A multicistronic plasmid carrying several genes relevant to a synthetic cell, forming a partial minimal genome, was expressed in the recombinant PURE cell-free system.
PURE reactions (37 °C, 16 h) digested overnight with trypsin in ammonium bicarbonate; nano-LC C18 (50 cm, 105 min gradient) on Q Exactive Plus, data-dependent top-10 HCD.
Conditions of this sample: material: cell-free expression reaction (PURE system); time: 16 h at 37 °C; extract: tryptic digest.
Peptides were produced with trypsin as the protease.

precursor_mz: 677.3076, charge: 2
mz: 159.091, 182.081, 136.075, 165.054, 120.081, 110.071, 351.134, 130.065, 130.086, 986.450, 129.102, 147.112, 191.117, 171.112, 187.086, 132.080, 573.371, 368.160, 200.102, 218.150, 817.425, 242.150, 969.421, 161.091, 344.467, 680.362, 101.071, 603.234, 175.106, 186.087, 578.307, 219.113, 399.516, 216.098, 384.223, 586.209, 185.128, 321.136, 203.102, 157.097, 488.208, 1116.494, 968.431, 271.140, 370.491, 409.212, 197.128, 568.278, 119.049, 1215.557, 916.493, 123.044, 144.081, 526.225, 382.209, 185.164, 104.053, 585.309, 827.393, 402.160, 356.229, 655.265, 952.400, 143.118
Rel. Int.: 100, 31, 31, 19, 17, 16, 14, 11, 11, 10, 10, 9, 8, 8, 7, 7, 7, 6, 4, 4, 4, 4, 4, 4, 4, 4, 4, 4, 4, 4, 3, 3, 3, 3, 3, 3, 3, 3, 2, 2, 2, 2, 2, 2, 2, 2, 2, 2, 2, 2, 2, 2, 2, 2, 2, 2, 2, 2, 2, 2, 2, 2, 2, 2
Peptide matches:
1. IGAAASNTNADWY | 99%
Modifications: none
Error: +0.7 ppm
Bonds covered: 5 of 12
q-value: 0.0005
From protein: CDP-diacylglycerol--serine O-phosphatidyltransferase PssA (pssA, P23830)
Protein positions: 97-109
Residues whose order the peaks leave open: I1-G2, S6-D11
Peaks accounted for: 159.091: Imm-W; 182.081: y1; 136.075: Imm-Y; 986.450: b11; 171.112: b2; 368.160: y2; 200.102: internal GAA; 242.150: b3; 969.421: b11-NH3; 186.087: internal NA; 216.098: internal NT; 384.223: b5; 968.431: b11-H2O; 271.140: internal GAAA; 568.278: b7-NH3; 402.160: internal TNAD; 356.229: a5; 143.118: a2